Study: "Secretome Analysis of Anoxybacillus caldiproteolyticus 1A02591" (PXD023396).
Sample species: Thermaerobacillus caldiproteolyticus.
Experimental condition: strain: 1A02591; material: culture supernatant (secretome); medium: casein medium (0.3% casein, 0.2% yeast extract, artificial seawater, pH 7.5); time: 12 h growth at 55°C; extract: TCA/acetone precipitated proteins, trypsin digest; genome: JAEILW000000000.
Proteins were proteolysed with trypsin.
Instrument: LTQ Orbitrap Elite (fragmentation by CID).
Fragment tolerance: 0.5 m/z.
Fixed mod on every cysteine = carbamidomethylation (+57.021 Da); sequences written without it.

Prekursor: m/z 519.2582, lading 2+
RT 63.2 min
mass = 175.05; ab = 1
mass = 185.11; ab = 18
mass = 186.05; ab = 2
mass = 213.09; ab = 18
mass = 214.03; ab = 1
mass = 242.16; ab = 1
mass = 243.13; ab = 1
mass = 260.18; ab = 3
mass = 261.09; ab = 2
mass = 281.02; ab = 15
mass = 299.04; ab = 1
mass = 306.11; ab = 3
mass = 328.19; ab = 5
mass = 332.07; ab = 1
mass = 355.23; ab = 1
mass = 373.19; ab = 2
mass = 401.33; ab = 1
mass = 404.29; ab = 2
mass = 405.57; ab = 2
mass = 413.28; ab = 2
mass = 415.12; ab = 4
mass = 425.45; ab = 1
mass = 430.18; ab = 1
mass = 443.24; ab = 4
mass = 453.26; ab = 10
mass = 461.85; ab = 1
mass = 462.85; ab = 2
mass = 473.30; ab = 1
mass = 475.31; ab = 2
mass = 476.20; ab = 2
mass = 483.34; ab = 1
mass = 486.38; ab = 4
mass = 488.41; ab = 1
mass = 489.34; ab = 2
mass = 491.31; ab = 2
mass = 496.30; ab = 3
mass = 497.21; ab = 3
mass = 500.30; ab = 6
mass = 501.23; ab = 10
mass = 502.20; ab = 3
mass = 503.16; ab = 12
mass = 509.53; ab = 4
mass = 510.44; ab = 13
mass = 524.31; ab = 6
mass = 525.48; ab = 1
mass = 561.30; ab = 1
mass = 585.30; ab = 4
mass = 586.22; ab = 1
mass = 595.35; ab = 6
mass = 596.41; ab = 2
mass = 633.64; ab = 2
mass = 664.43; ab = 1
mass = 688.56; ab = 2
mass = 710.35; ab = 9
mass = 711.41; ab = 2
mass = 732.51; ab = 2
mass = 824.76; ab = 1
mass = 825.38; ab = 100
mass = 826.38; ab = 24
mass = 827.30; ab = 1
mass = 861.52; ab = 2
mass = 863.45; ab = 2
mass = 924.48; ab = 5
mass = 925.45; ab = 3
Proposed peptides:
* IVDDAAFMR [99%]
Monoisotopic mass: 1036.5012 Da; Explained intensity: 67%; Bond coverage: 7 of 8; Protein's organism: Thermaerobacillus caldiproteolyticus; Residues the ladder does not order: M8-R9
Peak assignments:
a2 185.11
b2 213.09
y2 306.11
b3 328.19
b4 443.24
y3 453.26
b5-H2O 496.30
precursor-H2O++ 510.44
y4 524.31
y4 13C 525.48
b6 585.30
b6 13C 586.22
y5 595.35
y5 13C 596.41
y6 710.35
y6 13C 711.41
y7 825.38
y7 13C 826.38
y8 924.48
y8 13C 925.45